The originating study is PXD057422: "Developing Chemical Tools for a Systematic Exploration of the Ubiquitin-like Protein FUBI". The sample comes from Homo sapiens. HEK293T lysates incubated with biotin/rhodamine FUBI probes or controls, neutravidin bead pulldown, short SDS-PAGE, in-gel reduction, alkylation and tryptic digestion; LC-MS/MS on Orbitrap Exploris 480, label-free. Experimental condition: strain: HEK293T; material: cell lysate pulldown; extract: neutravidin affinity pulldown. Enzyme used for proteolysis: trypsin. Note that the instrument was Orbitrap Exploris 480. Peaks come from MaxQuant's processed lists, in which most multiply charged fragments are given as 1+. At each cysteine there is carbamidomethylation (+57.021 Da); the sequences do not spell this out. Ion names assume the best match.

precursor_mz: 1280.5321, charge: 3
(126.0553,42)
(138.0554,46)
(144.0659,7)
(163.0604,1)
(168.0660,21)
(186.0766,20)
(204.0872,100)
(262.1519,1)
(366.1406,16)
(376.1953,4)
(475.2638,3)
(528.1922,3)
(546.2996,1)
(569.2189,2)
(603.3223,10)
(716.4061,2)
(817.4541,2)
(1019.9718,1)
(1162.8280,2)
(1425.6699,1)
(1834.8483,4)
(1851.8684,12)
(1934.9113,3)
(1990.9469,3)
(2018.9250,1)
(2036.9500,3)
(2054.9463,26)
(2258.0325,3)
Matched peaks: 262.1519 = y2; 376.1953 = y3; 475.2638 = y4; 546.2996 = y5; 603.3223 = y6; 716.4061 = y7; 817.4541 = y8; 138.0554 = oxonium HexNAc fragment; 144.0659 = oxonium HexNAc fragment; 168.0660 = oxonium HexNAc-2H2O; 186.0766 = oxonium HexNAc-H2O; 204.0872 = oxonium HexNAc; 366.1406 = oxonium HexHexNAc; 528.1922 = oxonium Hex2HexNAc; 1851.8684 = Y0; 2054.9463 = Y1; 2258.0325 = Y2
Putative peptide: WTNDLGSN[Glycan:HexNAc5Hex6]M[Oxidation]TIGAVNSR - 90%
Theoretical neutral mass: 3838.5719 Da
Precursor error: +0.7 ppm
Matched intensity: 81%
Backbone bonds with an ion: 7 of 16
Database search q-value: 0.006
Measured neutral mass: 3838.574 Da
Order not fixed by the main ion series: W1-M9, S16-R17